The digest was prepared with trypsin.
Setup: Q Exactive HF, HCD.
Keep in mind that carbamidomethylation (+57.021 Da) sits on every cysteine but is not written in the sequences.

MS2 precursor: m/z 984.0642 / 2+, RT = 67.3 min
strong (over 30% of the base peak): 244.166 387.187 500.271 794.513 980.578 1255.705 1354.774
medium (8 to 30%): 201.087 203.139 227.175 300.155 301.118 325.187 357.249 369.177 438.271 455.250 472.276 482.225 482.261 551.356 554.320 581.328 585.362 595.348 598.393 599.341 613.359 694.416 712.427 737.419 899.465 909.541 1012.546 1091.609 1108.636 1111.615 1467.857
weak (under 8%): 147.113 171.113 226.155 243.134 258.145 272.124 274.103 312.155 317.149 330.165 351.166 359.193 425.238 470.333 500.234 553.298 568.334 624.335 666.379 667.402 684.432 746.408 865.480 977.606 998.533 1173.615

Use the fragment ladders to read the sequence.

Precursor m/z = 984.0642, charge = 2+, neutral mass = 1966.114 Da.

Starting from water plus a proton (19.018), the y series reads from the C-terminus:
y1 147.113: +128.095 = K
y2 244.166: +97.053 = P
y3 357.249: +113.083 = L/I
y4 470.333: +113.084 = L/I
y5 598.393: +128.060 = Q
y7 794.513: +196.120 = possibly P + V (order not shown)
y8 909.541: +115.028 = D
y9 980.578: +71.037 = A
y10 1108.636: +128.058 = Q
y11 1255.705: +147.069 = F
y12 1354.774: +99.069 = V
y13 1467.857: +113.083 = L/I
Delta (MH+ - last y): 499.26 = a stretch that the mass alone does not identify

b ladder, starting at 1.007 for a proton, read from the N-terminus:
b2 171.113: +170.106 = possibly A + V, or G + L/I (order not shown)
b3 258.145: +87.032 = S
b4 387.187: +129.042 = E
b5 500.271: +113.084 = L/I
b6 613.359: +113.088 = L/I
b7 712.427: +99.068 = V
b 1173.615: +461.188 = a stretch that the mass alone does not identify

That gives [170.106]SELLVFQAD[196.120]QLLPK; these steps do not settle the rest. Leu and Ile weigh the same, so both are written L.

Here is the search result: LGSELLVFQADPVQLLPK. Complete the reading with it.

Gap 170.106 -> LG (170.106)
Gap 196.120 -> PV (196.121)
Its calculated mass is 1966.114 Da, and the precursor gives 1966.114.

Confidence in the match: almost certain
Peaks accounted for: 147.113 (y1) | 171.113 (b2) | 226.155 (y2-18) | 227.175 (internal LL) | 243.134 (internal EL) | 244.166 (y2) | 258.145 (b3) | 274.103 (internal GSE) | 312.155 (internal DPV) | 325.187 (internal PVQ) | 330.165 (internal SEL) | 357.249 (y3) | 359.193 (a4) | 369.177 (b4-18) | 387.187 (b4) | 438.271 (internal PVQL) | 470.333 (y4) | 472.276 (a5) | 482.261 (b5-18) | 500.271 (b5) | 551.356 (internal PVQLL) | 585.362 (a6) | 595.348 (b6-18) | 598.393 (y5) | 613.359 (b6) | 684.432 (a7) | 694.416 (b7-18) | 712.427 (b7) | 794.513 (y7) | 909.541 (y8) | 980.578 (y9) | 1091.609 (y10-17) | 1108.636 (y10) | 1173.615 (b11) | 1255.705 (y11) | 1354.774 (y12) | 1467.857 (y13)